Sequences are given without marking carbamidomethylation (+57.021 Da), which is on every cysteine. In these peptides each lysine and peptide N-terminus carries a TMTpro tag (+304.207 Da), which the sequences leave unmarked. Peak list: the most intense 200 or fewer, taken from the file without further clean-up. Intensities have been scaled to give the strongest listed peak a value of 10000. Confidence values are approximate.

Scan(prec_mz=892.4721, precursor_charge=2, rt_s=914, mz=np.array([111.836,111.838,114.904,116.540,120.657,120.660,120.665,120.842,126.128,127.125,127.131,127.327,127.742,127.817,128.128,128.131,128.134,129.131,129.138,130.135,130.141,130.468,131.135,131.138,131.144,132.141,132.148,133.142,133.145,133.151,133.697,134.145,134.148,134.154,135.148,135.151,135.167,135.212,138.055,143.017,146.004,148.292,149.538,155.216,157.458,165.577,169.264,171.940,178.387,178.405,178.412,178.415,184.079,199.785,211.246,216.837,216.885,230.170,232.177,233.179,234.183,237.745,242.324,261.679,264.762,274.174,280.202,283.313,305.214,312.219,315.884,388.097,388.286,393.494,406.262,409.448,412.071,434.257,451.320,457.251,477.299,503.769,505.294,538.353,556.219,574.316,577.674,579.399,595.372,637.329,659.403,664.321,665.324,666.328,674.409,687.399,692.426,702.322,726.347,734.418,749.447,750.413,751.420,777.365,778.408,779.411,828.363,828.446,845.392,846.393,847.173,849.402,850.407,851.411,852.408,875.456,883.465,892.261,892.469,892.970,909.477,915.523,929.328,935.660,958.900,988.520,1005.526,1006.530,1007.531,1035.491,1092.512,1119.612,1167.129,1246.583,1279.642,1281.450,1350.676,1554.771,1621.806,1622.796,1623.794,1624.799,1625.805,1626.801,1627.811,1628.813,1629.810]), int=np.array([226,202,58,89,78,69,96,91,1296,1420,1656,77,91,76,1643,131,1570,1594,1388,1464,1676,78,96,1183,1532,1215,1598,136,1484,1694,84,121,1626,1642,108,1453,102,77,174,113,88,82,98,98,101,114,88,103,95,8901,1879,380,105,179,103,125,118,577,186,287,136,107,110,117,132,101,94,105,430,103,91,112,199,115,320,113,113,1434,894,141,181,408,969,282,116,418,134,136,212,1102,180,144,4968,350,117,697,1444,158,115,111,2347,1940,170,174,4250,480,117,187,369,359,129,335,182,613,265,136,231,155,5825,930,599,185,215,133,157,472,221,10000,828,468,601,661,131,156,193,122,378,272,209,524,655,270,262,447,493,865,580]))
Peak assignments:
ion	m/z
y(1) +K	451.32
y(2) +S	538.35
y(3) +G	595.37
y(4) +P	692.43
y(5) +G	749.45
y(6) +C	909.48
y(7) +P	1006.53
y(7)²⁺	503.77
y(8) +I	1119.61
y(9) +C	1279.64
y(10) +A	1350.68
b(1) +E	434.26
b(2) +A	505.29
b(3) +C	665.32
b(4) +I	778.41
b(5) +P	875.46
b(6) +C	1035.49
b(7) +G	1092.51
b(9) +PG	1246.58
y(4)-H2O	674.41
y(7)-H2O	988.52
a(1)	406.26
a(2)	477.30
a(3)	637.33
a(4)	750.41
prec-H2O²⁺	883.47
prec²⁺	892.47
internal-PCGPGS	556.22
tag ion	305.21
tag reporter	126.13
tag reporter	127.13
tag reporter	127.13
tag reporter	128.13
tag reporter	128.13
tag reporter	128.13
tag reporter	129.13
tag reporter	129.14
tag reporter	130.14
tag reporter	130.14
tag reporter	131.14
tag reporter	131.14
tag reporter	131.14
tag reporter	132.14
tag reporter	132.15
tag reporter	133.14
tag reporter	133.15
tag reporter	133.15
tag reporter	134.15
tag reporter	134.15
tag reporter	134.15
tag reporter	135.15
tag reporter	135.15
b(3) isotope	666.33
a(4) isotope	751.42
b(4) isotope	779.41
prec²⁺ isotope	892.97
y(7) isotope	1007.53
Putative peptide: EACIPCGPGSK [99%]
Molecular formula: C63[13C]14H128N16[15N]4O23S2
Monoisotopic mass: 1782.9254 Da
Share of listed intensity explained: 72%
Source protein: Endosome/lysosome-associated apoptosis and autophagy regulator family member 2 (ELAPOR2, A8MWY0)
Position in protein: 652-662
Organism: Homo sapiens
Measured neutral mass: 1782.930 Da
Order not fixed by the main ion series: none

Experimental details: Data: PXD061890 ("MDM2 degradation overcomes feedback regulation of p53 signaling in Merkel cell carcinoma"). This one is from Homo sapiens. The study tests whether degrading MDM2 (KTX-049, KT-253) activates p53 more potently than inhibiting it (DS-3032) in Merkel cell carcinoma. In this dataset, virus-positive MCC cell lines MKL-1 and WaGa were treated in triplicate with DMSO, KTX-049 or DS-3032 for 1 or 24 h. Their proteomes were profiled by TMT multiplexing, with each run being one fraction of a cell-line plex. The proteins underwent trypsin digestion. Fragmentation by HCD; spectra measured on Orbitrap Fusion Lumos.